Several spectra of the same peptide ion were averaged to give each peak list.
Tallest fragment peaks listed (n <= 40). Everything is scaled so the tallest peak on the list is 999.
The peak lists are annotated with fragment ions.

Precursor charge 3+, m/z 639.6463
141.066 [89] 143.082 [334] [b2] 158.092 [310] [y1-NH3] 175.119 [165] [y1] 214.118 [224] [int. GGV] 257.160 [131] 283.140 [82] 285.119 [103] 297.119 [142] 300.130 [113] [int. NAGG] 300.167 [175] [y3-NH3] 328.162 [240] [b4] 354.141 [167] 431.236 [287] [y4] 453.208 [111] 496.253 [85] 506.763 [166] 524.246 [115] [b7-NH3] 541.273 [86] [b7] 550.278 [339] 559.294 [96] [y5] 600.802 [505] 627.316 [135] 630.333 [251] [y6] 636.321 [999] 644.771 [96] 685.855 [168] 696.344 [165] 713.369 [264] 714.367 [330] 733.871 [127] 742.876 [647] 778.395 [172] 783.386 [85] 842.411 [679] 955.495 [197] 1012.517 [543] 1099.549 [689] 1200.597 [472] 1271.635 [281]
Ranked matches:
#1 AANAGGVATSGLEM[Carbamidomethyl]AQNAAR, probable
PTMs: carbamidomethylation on M14; Explained intensity: 23%; Source protein: NADP-specific glutamate dehydrogenase (gdhA, P00370); Position in protein: 371-390

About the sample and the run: Source organism: Escherichia coli. Fragmentation type: HCD.